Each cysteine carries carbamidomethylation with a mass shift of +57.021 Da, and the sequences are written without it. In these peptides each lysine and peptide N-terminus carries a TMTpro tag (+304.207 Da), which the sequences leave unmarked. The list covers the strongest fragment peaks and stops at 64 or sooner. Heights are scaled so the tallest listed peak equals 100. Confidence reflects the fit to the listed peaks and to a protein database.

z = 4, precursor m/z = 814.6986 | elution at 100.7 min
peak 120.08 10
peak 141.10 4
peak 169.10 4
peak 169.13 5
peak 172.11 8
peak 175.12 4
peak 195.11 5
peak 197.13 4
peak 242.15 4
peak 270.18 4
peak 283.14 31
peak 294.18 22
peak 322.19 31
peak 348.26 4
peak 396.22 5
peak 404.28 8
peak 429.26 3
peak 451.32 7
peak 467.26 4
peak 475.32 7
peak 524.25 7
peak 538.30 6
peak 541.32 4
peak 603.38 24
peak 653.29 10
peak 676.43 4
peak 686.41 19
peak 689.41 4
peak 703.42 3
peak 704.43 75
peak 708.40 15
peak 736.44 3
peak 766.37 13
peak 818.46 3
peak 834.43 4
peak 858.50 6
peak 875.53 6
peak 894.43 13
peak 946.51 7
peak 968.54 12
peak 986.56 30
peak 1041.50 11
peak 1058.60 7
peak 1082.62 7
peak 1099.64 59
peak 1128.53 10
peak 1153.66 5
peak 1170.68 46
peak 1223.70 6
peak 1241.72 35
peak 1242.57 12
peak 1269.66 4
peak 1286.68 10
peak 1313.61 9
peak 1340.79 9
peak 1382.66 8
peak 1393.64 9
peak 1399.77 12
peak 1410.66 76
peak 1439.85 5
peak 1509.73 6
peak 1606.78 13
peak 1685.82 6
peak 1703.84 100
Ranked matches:
1) VAQTPGQLAAVVLPPVPANSFQLESDFR 0.99
Chemical formula: C142[13C]7H236N36[15N]2O43
Monoisotopic mass: 3254.7624 Da
Explained intensity: 88%
Backbone bonds with an ion: 25 of 27
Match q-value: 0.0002
Observed mass: 3254.765 Da
Residues whose order the peaks leave open: P5-G6, S25-D26
Peak labels:
peak 120.08 10 imm. F
peak 141.10 4 internal PA-CO
peak 169.10 4 internal PA
peak 169.13 5 internal PV-CO
peak 172.11 8 unknown
peak 175.12 4 y1
peak 195.11 5 internal PP
peak 197.13 4 internal PV
peak 242.15 4 internal QL
peak 270.18 4 internal AVV
peak 283.14 31 internal PGQ
peak 294.18 22 internal PPV
peak 322.19 31 y2
peak 348.26 4 unknown
peak 396.22 5 internal PGQL
peak 404.28 8 b1
peak 429.26 3 unknown
peak 451.32 7 unknown
peak 467.26 4 internal PGQLA
peak 475.32 7 b2
peak 524.25 7 y4
peak 538.30 6 internal PGQLAA
peak 541.32 4 unknown
peak 603.38 24 b3
peak 653.29 10 y5
peak 676.43 4 a4
peak 686.41 19 b4-H2O
peak 689.41 4 unknown
peak 703.42 3 unknown
peak 704.43 75 b4
peak 708.40 15 unknown
peak 736.44 3 unknown
peak 766.37 13 y6
peak 818.46 3 unknown
peak 834.43 4 unknown
peak 858.50 6 b6
peak 875.53 6 unknown
peak 894.43 13 y7
peak 946.51 7 unknown
peak 968.54 12 b7-H2O
peak 986.56 30 b7
peak 1041.50 11 y8
peak 1058.60 7 unknown
peak 1082.62 7 b8-NH3
peak 1099.64 59 b8
peak 1128.53 10 y9
peak 1153.66 5 b9-NH3
peak 1170.68 46 b9
peak 1223.70 6 b10-H2O
peak 1241.72 35 b10
peak 1242.57 12 y10
peak 1269.66 4 unknown
peak 1286.68 10 unknown
peak 1313.61 9 y11
peak 1340.79 9 b11
peak 1382.66 8 unknown
peak 1393.64 9 y12-NH3
peak 1399.77 12 unknown
peak 1410.66 76 y12
peak 1439.85 5 b12
peak 1509.73 6 y13
peak 1606.78 13 y14
peak 1685.82 6 y15-H2O
peak 1703.84 100 y15

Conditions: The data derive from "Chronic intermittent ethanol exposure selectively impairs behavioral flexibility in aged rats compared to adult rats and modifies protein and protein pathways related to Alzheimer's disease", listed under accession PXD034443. This one is from Rattus norvegicus. The proteins underwent trypsin digestion. The mass spectrometer used for acquisition was Q Exactive HF.